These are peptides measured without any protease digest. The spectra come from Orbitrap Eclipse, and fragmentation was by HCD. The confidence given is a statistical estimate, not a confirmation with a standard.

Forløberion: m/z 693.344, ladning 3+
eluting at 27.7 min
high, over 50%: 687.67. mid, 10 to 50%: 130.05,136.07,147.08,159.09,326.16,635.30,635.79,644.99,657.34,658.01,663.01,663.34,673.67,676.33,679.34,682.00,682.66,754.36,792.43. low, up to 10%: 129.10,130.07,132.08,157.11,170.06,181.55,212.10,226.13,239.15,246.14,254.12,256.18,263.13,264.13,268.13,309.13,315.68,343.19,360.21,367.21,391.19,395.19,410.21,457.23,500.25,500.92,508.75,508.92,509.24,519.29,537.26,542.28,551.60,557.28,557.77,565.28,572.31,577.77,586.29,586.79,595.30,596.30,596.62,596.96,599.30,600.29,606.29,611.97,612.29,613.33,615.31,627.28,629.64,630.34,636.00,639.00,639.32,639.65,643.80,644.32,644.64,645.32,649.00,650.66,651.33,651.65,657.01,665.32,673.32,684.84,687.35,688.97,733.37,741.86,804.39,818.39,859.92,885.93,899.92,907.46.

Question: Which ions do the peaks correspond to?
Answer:
- p-NH3+++, 687.67
- y6, 792.43
- immonium Y, 136.07
- immonium W, 159.09
- b9-NH3++, 635.30
- y1, 147.08
- b2-NH3, 326.16
- y1-NH3, 130.05
- y5-NH3, 676.33
- p-H2O+++, 687.35
- y7, 907.46
- b4-NH3, 596.30
- y13-NH3++, 859.92
- b2, 343.19
- b8++ iso1, 586.79
- b8++, 586.29
- b4, 613.33
- b9++, 643.80
- y10-H2O++, 644.32
- y11++, 733.37
- b8-NH3++, 577.77
- y4, 537.26
- b3, 457.23
- y2, 246.14
- y3-H2O, 391.19

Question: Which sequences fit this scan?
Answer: WRNRC(cam)QNRDVRQYVQ, 0.99

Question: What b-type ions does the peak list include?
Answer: b2, b3, b4, b8 and b9.